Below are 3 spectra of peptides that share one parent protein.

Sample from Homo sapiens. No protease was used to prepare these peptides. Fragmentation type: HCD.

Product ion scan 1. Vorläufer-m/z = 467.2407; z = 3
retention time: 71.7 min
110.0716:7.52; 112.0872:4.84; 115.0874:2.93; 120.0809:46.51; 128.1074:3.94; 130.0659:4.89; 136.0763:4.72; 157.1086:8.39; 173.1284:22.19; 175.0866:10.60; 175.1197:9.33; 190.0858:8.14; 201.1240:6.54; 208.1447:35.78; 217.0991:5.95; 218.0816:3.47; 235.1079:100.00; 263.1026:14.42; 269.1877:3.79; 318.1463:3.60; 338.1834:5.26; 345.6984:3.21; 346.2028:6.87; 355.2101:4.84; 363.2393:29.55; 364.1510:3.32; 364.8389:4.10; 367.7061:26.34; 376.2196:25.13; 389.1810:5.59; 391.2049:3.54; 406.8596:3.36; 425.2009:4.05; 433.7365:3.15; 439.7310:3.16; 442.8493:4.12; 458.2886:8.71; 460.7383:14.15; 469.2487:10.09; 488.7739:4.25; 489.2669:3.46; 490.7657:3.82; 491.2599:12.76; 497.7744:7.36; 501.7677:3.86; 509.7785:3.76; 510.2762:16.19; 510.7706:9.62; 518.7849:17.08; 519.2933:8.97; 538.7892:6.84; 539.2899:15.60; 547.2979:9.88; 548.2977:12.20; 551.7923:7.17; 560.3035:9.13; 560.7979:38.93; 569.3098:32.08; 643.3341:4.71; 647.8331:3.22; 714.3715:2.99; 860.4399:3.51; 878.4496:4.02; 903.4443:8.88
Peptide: DFTVADTRRYR
Certainty: 0.99
Matched peaks:
175.1197	y1
338.1834	y2
376.2196	y5^2+
433.7365	y6^2+
469.2487	y7^2+
518.7849	y8^2+
569.3098	y9^2+
263.1026	b2
364.1510	b3
157.1086	y1-H2O
367.7061	y5-NH3^2+
460.7383	y7-NH3^2+
509.7785	y8-H2O^2+
510.2762	y8-NH3^2+
560.3035	y9-H2O^2+
560.7979	y9-NH3^2+
235.1079	a2
173.1284	internal-TV-CO
201.1240	internal-TV
112.0872	imm R-NH3
120.0809	imm F
136.0763	imm Y

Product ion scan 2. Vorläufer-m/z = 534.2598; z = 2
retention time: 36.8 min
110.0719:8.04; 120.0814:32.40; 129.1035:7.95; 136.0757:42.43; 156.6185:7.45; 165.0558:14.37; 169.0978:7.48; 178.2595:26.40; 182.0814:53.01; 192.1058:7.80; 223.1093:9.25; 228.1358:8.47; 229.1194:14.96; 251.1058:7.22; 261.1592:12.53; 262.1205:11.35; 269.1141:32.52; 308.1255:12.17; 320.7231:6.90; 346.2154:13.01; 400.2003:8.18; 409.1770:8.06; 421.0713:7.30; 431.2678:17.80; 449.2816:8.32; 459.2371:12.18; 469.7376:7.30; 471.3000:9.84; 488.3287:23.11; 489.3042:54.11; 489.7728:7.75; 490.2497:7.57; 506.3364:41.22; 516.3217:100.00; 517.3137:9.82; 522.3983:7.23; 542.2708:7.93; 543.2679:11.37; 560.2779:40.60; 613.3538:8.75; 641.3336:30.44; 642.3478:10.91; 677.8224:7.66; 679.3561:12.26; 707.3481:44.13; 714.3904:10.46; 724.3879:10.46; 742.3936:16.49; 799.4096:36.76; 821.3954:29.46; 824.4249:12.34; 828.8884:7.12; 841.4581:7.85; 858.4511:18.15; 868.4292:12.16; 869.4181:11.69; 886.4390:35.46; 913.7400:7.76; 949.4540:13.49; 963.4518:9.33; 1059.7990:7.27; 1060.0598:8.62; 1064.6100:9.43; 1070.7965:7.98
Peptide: NERLQTGSY
Certainty: 0.99
Matched peaks:
182.0814	y1
269.1141	y2
824.4249	y7
400.2003	b3
641.3336	b5
742.3936	b6
799.4096	b7
886.4390	b8
251.1058	y2-H2O
308.1255	y3-H2O
409.1770	y4-H2O
724.3879	b6-H2O
868.4292	b8-H2O
869.4181	b8-NH3
714.3904	a6
136.0757	imm Y

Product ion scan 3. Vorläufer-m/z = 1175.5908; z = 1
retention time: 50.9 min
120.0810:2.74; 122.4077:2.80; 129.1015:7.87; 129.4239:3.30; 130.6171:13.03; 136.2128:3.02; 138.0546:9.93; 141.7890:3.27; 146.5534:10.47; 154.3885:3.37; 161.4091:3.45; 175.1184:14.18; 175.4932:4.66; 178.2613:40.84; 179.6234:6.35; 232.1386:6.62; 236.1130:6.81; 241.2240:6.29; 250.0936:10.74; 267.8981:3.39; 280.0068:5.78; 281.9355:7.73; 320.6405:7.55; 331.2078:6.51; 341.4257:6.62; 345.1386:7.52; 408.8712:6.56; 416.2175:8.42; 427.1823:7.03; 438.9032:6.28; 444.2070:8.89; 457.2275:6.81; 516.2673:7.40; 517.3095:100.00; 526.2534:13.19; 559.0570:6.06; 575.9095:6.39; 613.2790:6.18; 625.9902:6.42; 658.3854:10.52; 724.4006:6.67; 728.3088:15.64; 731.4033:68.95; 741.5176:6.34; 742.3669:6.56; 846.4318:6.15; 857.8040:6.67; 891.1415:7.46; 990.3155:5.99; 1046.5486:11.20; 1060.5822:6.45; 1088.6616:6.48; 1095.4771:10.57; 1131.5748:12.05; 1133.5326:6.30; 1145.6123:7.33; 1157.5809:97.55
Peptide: EVTDVDSVVGR
Certainty: 0.99
Matched peaks:
175.1184	y1
232.1386	y2
331.2078	y3
517.3095	y5
731.4033	y7
846.4318	y8
1046.5486	y10
526.2534	b5-H2O
728.3088	b7-H2O
1157.5809	p-H2O

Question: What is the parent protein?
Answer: Dedicator of cytokinesis protein 8 (DOCK8, Q8NF50).